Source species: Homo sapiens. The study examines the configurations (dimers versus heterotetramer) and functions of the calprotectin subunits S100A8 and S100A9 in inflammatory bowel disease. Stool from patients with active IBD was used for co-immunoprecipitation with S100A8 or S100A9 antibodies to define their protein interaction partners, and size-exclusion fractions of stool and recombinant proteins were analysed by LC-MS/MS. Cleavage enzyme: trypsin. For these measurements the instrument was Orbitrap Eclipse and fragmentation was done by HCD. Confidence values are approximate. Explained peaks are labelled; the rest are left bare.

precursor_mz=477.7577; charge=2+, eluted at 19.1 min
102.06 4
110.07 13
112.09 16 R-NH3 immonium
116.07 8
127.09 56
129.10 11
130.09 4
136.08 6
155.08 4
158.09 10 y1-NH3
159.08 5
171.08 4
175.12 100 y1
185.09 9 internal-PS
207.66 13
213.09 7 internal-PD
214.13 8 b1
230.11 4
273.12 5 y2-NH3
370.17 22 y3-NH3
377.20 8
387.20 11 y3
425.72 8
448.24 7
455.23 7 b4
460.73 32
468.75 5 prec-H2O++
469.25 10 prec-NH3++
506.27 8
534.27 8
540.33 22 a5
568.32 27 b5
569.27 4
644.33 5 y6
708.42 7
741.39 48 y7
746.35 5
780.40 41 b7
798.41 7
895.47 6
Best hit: (cam)-RPSGIPDR, 85%
Modified residues: carbamidomethylation on the N-terminus; Formula: C39H67N15O13; Calculated mass: 953.5043 Da; Error: -3.6 ppm; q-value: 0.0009; Observed mass: 953.501 Da